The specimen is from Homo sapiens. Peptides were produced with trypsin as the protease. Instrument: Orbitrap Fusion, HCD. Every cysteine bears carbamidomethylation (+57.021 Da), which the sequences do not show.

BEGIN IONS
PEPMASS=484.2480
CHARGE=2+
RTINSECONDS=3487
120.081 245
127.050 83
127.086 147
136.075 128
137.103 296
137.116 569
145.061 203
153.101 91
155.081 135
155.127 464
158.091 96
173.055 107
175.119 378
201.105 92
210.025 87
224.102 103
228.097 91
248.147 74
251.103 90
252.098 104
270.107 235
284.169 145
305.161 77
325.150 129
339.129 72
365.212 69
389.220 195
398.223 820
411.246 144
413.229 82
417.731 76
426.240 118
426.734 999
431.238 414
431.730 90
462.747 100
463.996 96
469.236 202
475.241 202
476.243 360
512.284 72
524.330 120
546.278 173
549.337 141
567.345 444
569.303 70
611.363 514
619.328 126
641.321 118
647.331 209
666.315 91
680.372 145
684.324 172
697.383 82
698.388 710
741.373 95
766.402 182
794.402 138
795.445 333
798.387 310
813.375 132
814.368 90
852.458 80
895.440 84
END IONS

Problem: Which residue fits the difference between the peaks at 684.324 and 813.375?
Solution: Gap: 129.051 | Match: glutamate (E) | Residue mass: 129.043

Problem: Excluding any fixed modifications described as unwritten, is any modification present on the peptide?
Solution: Yes, this peptide carries a heavy SILAC label on K5 and a heavy SILAC label on K8.

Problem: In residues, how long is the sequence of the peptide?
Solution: Residue count: 8.

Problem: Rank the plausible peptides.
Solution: {"DGPMK(+8.01)FEK(+8.01)": 0.99}

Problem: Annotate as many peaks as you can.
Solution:
  120.081 immonium F
  127.086 int(GP-CO)
  137.116 y1-H2O
  145.061 a2
  155.081 int(GP)
  155.127 y1
  173.055 b2
  252.098 b3-H2O
  270.107 b3
  284.169 y2
  365.212 int(PMK(+8.01))
  389.220 y6-H2O^2+
  398.223 y6^2+
  413.229 y3-H2O
  417.731 y7-H2O^2+
  426.734 y7^2+
  431.238 y3
  475.241 p-H2O^2+
  549.337 y4-H2O
  567.345 y4
  641.321 int(PMK(+8.01)FE)
  666.315 b6-H2O
  680.372 y5-H2O
  684.324 b6
  698.388 y5
  795.445 y6
  813.375 b7
  852.458 y7

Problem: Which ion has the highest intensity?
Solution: The peak at m/z 426.734 is assigned to y7^2+, which represents the last 7 residues (GPMKFEK), charge 2+.

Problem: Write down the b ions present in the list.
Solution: b2, b3, b6 and b7.